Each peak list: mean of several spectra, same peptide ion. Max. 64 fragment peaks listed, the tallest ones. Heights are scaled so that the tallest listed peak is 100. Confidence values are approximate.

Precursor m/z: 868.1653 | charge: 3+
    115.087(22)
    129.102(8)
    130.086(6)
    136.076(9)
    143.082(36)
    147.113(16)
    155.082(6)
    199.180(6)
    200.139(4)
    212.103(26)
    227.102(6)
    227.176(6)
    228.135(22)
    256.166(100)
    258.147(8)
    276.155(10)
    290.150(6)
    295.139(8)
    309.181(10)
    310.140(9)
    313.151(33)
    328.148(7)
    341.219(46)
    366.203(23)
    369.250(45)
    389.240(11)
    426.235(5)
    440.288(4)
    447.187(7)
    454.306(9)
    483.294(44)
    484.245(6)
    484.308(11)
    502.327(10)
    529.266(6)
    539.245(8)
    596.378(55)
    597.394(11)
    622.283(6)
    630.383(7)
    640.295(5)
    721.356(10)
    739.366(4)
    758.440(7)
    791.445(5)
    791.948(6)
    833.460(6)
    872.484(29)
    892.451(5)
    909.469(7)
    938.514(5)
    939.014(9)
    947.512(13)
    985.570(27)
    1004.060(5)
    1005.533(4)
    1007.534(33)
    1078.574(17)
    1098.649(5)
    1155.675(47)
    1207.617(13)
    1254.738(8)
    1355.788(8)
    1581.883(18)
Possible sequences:
1) (+43.01)-VLINLLPNTPETVGIINQQLIEK, 0.65
2) (+43.01)-VLINLLPNTPETVGIINQQLLEK, 0.30
Interpreted peaks, assuming the first:
  115.09 a1
  129.10 y1-H2O
  130.09 y1-NH3
  143.08 b1
  147.11 y1
  199.18 int. LI-CO
  200.14 int. IN-CO
  212.10 int. PN
  227.10 int. PE
  227.18 int. LI
  228.14 int. IN
  256.17 b2
  258.15 y2-H2O
  276.16 y2
  295.14 int. PNT-H2O
  310.14 int. TPE-H2O
  313.15 int. PNT
  328.15 int. TPE
  341.22 int. LIN
  369.25 b3
  389.24 y3
  426.24 int. LPNT
  454.31 int. LINL
  483.29 b4
  484.25 int. INQQ
  484.31 y4-H2O
  502.33 y4
  539.25 int. PNTPE
  596.38 b5
  630.38 y5
  640.30 int. PNTPET
  758.44 y6
  791.45 y14++
  791.95 y14++ M+1
  833.46 y15-NH3++
  872.48 y7
  938.51 y17-H2O++
  939.01 y17-NH3++
  947.51 y17++
  985.57 y8
  1004.06 y18++
  1098.65 y9
  1155.68 y10
  1254.74 y11
  1355.79 y12
  1581.88 y14

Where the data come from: Derived from Escherichia coli. Tandem mass spectra were obtained by HCD.